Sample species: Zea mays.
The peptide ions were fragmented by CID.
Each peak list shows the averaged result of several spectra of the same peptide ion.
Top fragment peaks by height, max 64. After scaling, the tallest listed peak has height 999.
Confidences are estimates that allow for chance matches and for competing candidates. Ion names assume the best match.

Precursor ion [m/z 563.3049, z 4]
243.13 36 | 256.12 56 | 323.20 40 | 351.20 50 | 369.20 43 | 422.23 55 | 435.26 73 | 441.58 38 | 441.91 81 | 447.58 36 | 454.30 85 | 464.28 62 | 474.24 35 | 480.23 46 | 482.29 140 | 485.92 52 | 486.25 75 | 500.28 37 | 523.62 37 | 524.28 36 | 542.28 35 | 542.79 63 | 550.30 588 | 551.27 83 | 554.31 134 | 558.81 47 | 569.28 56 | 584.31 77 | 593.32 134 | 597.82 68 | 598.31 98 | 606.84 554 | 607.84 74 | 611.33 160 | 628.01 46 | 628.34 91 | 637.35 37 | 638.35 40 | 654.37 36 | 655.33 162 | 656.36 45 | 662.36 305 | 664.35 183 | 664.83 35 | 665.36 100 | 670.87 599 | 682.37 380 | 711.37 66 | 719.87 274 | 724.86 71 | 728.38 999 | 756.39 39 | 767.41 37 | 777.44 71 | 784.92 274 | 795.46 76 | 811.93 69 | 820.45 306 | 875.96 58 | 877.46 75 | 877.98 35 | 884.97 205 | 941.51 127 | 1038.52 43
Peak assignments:
- y7 2+, 435.26
- y9 2+, 550.30
- y10 2+, 606.84
- y11 2+, 670.87
- y11 3+, 447.58
- y12 2+, 728.38
- y12 3+, 485.92
- y13 2+, 784.92
- y13 3+, 523.62
- y14 2+, 820.45
- y15 2+, 884.97
- y16 2+, 941.51
- y16 3+, 628.01
- b3, 256.12
- b4, 369.20
- b5, 482.29
- b6, 611.33
- b7, 682.37
- b8, 795.46
- b10, 1038.52
- y10-H2O 2+, 597.82
- y10-NH3 2+, 598.31
- y11-NH3 2+, 662.36
- y12-NH3 2+, 719.87
- y14-NH3 2+, 811.93
- y15-H2O 2+, 875.96
- b4-H2O, 351.20
- b5-H2O, 464.28
- b6-H2O, 593.32
- b8-H2O, 777.44
- p-H2O 4+, 558.81
- y12 3+ isotope, 486.25
- y16 3+ isotope, 628.34
Candidate: GPTLLEALDQITEPKRPSDK(ac)
Estimated confidence: 65%
Other possibilities: GPTLLEALDQITEPK(ac)RPSDK - 35%
Too few site-determining ions to place the modification firmly.